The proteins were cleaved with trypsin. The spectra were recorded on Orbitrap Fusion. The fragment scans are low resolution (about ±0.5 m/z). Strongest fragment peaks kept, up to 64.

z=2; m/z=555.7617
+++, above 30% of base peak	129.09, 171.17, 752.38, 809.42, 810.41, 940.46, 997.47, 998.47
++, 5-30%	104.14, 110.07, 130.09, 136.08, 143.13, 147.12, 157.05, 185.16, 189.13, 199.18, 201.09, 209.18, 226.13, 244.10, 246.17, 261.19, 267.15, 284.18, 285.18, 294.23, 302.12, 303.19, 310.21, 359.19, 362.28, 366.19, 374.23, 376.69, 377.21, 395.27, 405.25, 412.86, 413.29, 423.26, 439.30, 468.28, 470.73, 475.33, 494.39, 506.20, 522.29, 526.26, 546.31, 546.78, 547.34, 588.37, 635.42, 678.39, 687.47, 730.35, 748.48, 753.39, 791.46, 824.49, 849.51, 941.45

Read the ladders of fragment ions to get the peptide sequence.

Precursor m/z 555.7617 at 2+ works out to 1109.509 Da neutral mass.

y ladder from the C-terminus, baseline water + proton = 19.018:
y1 147.12: +128.10 = K/Q
y3 439.30: +292.18 = possibly E + Y (order not shown)
y4 526.26: +86.96 = S
y6 752.38: +226.12 = possibly E + P, or L/I + L/I (order not shown)
y7 809.42: +57.04 = G
y8 940.46: +131.04 = M
y9 997.47: +57.01 = G
Subtract the last y ion from the whole peptide (MH+): 113.05 = L/I

b ions, from the N-terminus, starting at a proton (1.007):
b2 171.17: +170.16 = possibly A + V, or G + L/I (order not shown)
b3 302.12: +130.95 = M
b4 359.19: +57.07 = G

So far the sequence reads LGMG(226.12 Da)S(292.18 Da)(K/Q), with masses in place of the unread parts. Read L as L or I.

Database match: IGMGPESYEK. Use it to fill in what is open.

Gap 226.12 -> PE (226.095)
Gap 292.18 -> YE (292.106)
The peptide's calculated mass is 1109.506 Da.

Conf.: 0.98
Peak identities: 147.12 y1 +K, 439.30 y3 +YE, 526.26 y4 +S, 752.38 y6 +PE, 376.69 y6²⁺, 809.42 y7 +G, 405.25 y7²⁺, 940.46 y8 +M, 470.73 y8²⁺, 997.47 y9 +G, 171.17 b2 +IG, 302.12 b3 +M, 359.19 b4 +G, 129.09 y1-H2O, 284.18 b3-H2O, 143.13 a2, 546.78 p-H2O²⁺, 104.14 immonium M, 136.08 immonium Y, 753.39 y6 iso1, 810.41 y7 iso1, 941.45 y8 iso1, 998.47 y9 iso1